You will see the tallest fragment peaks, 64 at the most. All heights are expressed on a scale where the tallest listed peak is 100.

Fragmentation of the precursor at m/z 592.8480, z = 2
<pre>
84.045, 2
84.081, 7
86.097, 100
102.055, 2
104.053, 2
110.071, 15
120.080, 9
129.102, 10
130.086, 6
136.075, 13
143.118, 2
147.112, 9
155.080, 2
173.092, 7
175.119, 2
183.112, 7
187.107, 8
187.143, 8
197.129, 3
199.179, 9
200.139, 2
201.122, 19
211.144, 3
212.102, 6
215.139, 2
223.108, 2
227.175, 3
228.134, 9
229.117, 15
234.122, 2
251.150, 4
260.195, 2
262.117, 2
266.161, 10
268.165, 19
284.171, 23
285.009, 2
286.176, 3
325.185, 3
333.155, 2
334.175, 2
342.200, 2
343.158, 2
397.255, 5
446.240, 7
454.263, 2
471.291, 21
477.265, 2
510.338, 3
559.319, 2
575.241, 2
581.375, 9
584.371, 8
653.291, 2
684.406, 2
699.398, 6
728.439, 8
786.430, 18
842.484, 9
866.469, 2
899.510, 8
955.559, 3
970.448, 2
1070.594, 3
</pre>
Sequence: ATLLSDIPNIK
Estimated confidence: high, 99%
Matched intensity: 65% | Backbone bonds with an ion: 8 of 10 | Source protein: Inner nuclear membrane protein HEH2 (HEH2, Q03281) | Organism: Saccharomyces cerevisiae
Assignments:
mz,ion
86.097,L/I immonium
471.291,y(4)
268.165,b(3)-H2O
201.122,internal LS
786.430,y(7)
229.117,internal DI
129.102,y(1)-H2O
147.112,y(1)
228.134,internal NI
199.179,internal LL-CO
899.510,y(8)
584.371,y(5)
187.143,internal TL-CO
173.092,b(2)
183.112,internal LS-H2O
84.081,K-NH3 immonium
130.086,y(1)-NH3
212.102,internal PN
699.398,y(6)
211.144,internal IP
325.185,internal IPN
197.129,internal TL-H2O
286.176,b(3)
227.175,internal LL
155.080,b(2)-H2O
260.195,y(2)
200.139,internal NI-CO
454.263,y(4)-NH3
215.139,internal TL

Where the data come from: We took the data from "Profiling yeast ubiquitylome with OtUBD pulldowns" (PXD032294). The sample analysed here came from Saccharomyces cerevisiae. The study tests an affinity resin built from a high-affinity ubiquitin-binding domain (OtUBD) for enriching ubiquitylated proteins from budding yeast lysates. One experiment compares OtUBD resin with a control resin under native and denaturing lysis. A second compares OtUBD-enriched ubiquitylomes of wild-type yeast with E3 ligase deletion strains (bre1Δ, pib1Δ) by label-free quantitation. Sample details: material: whole cell lysate, affinity pulldown eluate; medium: YPD; time: mid-exponential phase. Protease used: trypsin. The experiment used Q Exactive as its mass spectrometer.